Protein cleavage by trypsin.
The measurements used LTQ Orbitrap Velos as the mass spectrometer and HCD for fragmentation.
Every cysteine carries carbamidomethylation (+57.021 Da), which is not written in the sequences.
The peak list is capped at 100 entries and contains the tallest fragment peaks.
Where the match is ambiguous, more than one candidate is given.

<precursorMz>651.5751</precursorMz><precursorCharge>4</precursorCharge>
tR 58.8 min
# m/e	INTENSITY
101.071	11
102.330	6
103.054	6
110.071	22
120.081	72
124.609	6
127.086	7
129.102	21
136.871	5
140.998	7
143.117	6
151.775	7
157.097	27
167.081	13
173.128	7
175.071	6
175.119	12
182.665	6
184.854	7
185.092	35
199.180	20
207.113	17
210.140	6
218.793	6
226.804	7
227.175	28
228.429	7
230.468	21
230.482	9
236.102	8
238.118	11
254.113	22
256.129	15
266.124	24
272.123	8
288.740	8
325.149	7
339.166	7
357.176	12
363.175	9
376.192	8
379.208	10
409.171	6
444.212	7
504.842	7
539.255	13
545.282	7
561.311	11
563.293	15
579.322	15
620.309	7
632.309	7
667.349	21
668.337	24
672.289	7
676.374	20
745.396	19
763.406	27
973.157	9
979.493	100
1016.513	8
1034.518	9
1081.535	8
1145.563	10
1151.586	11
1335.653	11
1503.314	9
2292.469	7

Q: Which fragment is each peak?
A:
* 175.119 = y1
* 376.192 = y3
* 539.255 = y4
* 667.349 = y5
* 979.493 = y8
* 1151.586 = y10
* 1335.653 = y12
* 668.337 = y12++
* 185.092 = b2
* 563.293 = b5
* 676.374 = b6
* 763.406 = b7
* 1034.518 = b10
* 167.081 = b2-H2O
* 545.282 = b5-H2O
* 745.396 = b7-H2O
* 1016.513 = b10-H2O
* 157.097 = a2
* 175.071 = int(SS)
* 199.180 = int(LL-CO)
* 227.175 = int(LL)
* 238.118 = int(PSA-H2O)
* 254.113 = int(SPS-H2O)
* 256.129 = int(PSA)
* 266.124 = int(HQ)
* 272.123 = int(SPS)
* 357.176 = int(PSAT)
* 363.175 = int(PHQ)
* 379.208 = int(HQL)
* 409.171 = int(SSFS)
* 101.071 = Imm-Q
* 110.071 = Imm-H
* 120.081 = Imm-F

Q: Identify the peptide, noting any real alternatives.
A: SPHQLLSPSSFSPSATPSQKYNSR (confidence 0.99)